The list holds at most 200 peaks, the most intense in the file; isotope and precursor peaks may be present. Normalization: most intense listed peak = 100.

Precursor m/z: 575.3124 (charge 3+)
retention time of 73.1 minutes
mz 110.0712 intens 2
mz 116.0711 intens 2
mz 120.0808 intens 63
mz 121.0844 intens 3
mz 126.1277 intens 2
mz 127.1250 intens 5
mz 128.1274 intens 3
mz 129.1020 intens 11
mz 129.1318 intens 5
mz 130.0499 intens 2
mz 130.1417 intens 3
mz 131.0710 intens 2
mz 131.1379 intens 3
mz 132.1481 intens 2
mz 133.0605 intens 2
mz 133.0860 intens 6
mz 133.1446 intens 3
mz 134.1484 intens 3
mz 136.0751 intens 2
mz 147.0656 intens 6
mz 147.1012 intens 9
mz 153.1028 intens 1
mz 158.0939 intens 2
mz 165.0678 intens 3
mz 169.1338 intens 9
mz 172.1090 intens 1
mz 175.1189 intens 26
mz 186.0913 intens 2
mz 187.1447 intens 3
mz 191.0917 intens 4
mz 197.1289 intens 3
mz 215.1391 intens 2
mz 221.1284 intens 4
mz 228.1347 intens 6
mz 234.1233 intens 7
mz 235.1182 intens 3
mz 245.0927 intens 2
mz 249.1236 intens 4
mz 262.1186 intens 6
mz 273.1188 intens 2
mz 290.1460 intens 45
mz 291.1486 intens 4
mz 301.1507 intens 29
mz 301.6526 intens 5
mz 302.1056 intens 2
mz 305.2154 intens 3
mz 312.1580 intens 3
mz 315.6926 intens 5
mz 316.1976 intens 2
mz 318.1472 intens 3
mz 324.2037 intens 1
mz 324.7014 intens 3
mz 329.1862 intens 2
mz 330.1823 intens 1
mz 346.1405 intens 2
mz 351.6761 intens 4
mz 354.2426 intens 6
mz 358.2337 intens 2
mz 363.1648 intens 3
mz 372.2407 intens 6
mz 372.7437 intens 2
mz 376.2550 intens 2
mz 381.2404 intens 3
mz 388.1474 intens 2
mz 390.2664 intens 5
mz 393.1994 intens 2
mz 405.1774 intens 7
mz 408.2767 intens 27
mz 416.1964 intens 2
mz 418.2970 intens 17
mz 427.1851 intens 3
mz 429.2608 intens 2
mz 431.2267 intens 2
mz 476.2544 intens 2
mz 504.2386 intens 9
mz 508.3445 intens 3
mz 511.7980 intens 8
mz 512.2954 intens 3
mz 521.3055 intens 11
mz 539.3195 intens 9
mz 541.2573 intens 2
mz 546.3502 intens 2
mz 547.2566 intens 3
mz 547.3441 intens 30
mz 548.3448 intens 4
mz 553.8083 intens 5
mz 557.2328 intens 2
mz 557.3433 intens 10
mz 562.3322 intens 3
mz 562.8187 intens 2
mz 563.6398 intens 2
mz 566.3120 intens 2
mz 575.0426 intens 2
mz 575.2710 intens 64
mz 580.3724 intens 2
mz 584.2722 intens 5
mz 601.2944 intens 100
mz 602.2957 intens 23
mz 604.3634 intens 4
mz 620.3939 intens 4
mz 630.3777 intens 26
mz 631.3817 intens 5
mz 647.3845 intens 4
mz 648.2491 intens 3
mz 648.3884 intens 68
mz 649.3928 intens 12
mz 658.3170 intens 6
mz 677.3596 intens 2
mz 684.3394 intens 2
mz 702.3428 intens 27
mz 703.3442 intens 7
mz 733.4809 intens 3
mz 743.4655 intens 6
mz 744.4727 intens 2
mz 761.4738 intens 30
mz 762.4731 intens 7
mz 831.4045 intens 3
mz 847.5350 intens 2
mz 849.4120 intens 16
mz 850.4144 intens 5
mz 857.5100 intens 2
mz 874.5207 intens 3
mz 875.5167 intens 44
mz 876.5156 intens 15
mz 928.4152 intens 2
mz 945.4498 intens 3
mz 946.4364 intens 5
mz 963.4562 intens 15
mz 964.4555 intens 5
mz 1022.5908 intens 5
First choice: (+304.21)-IETLNFTPVDDR 0.99
Formula: C70[13C]7H123N17[15N]2O25 | Calculated monoisotopic mass: 1722.9113 Da | Matched intensity: 73% | Protein match: Nebulin (NEB, P20929) | Taxon: Homo sapiens | Residues whose order the peaks leave open: none
Fragment assignments:
- 175.12: y1
- 290.15: y2
- 405.18: y3
- 504.24: y4
- 601.29: y5
- 301.15: y5 2+
- 702.34: y6
- 351.68: y6 2+
- 849.41: y7
- 963.46: y8
- 393.20: y10 3+
- 418.30: b1
- 547.34: b2
- 648.39: b3
- 761.47: b4
- 875.52: b5
- 1022.59: b6
- 158.09: y1-NH3
- 273.12: y2-NH3
- 388.15: y3-NH3
- 584.27: y5-NH3
- 684.34: y6-H2O
- 831.40: y7-H2O
- 945.45: y8-H2O
- 946.44: y8-NH3
- 630.38: b3-H2O
- 743.47: b4-H2O
- 857.51: b5-H2O
- 620.39: a3
- 733.48: a4
- 169.13: internal PV-CO
- 187.14: internal TL-CO
- 197.13: internal PV
- 215.14: internal TL
- 221.13: internal FT-CO
- 228.13: internal LN
- 234.12: internal NF-CO
- 249.12: internal FT
- 262.12: internal NF
- 312.16: internal PVD
- 329.19: internal TLN
- 363.16: internal NFT
- 427.19: internal PVDD
- 476.25: internal TLNF
- 120.08: imm(F)
- 305.22: whole tag
- 126.13: reporter ion
- 127.13: reporter ion
- 128.13: reporter ion
- 129.13: reporter ion
- 130.14: reporter ion
- 131.14: reporter ion
- 132.15: reporter ion
- 133.14: reporter ion
- 134.15: reporter ion
- 121.08: imm(F) isotope
- 291.15: y2 isotope
- 301.65: y5 2+ isotope
- 548.34: b2 isotope
- 602.30: y5 isotope
- 631.38: b3-H2O isotope
- 649.39: b3 isotope
- 703.34: y6 isotope
- 744.47: b4-H2O isotope
- 762.47: b4 isotope
- 850.41: y7 isotope
- 876.52: b5 isotope
- 964.46: y8 isotope

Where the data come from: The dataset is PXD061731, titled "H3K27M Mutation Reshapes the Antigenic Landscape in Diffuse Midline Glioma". The sample is from Homo sapiens. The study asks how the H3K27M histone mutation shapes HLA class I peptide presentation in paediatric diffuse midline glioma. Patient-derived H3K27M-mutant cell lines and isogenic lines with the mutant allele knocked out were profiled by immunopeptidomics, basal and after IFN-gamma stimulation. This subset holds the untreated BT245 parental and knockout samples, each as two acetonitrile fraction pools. Protease used: trypsin. Data were collected with HCD fragmentation on Orbitrap Exploris 480.